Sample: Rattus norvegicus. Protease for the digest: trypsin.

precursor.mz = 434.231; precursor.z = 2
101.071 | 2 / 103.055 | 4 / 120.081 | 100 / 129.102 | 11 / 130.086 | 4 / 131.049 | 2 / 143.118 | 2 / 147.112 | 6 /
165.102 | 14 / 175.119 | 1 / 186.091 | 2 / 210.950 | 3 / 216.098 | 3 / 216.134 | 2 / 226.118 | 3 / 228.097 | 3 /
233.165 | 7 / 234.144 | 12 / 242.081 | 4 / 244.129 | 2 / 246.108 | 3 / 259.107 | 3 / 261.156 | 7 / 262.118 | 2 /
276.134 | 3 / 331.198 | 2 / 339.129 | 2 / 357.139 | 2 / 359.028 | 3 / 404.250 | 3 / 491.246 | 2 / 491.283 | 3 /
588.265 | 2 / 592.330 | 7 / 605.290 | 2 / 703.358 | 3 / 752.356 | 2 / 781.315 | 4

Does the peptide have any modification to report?
No modification to report.

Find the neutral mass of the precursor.
The expression (m/z − 1.00728) × 2 evaluates to 866.447 Da.

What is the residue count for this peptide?
Number of residues: 8.

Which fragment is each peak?
imm(F) (120.081); y2 (234.144); y1-18 (129.102); y6 (592.330); y1 (147.112); y1-17 (130.086); int TSG-18 (228.097); int TSG (246.108); y5 (491.283); y7-17 (703.358); b2-17 (259.107); b2 (276.134); y4 (404.250); y2-18 (216.134); imm(Q) (101.071)

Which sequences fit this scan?
FQTSGLSK
Est. probability: 99%